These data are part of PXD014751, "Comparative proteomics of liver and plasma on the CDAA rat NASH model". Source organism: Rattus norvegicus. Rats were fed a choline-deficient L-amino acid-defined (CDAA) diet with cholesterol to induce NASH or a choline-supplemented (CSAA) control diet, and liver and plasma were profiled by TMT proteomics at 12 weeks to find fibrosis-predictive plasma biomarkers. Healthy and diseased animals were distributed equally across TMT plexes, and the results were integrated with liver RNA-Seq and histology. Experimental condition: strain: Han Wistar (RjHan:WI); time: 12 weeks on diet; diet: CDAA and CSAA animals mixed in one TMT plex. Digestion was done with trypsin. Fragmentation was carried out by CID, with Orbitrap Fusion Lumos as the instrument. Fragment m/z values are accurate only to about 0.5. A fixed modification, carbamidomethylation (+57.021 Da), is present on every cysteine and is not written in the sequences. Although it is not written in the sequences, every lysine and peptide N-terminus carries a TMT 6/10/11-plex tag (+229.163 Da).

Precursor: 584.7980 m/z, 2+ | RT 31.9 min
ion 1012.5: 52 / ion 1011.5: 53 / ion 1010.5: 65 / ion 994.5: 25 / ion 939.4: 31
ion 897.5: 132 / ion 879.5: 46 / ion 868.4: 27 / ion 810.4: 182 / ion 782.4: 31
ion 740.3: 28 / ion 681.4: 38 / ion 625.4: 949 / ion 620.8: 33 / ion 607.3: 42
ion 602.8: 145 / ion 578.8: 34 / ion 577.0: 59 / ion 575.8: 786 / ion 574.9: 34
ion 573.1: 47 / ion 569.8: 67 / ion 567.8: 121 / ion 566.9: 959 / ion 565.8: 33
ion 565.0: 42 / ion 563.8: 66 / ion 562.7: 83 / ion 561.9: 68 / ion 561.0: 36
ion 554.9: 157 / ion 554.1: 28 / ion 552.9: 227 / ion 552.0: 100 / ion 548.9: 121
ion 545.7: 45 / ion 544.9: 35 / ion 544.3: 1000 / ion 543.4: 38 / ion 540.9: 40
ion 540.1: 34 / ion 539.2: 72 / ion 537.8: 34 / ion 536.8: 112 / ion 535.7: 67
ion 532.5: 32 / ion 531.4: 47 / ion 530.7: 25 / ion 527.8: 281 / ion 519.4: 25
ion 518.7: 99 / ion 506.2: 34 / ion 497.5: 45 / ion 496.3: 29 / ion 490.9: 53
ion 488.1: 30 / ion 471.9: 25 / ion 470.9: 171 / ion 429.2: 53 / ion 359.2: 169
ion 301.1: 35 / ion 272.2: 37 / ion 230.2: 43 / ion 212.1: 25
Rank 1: AQDHESPR
Confidence: almost certain
Modifications: only the fixed ones; Formula: C45[13C]4H78N15[15N]O17; Mass error: -1.8 ppm; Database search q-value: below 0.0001; Protein match: Sorbin and SH3 domain containing 2 (Sorbs2, A0A8I6AA99); Protein positions: 721-728; Order taken from the database: none
Annotated peaks: 272.2 [y2]; 359.2 [y3]; 625.4 [y5]; 740.3 [y6]; 868.4 [y7]; 301.1 [b1]; 429.2 [b2]; 544.3 [b3]; 681.4 [b4]; 810.4 [b5]; 897.5 [b6]; 994.5 [b7]; 607.3 [y5-H2O]; 879.5 [b6-H2O]; 782.4 [a5]; 575.8 [prec-H2O(2+)]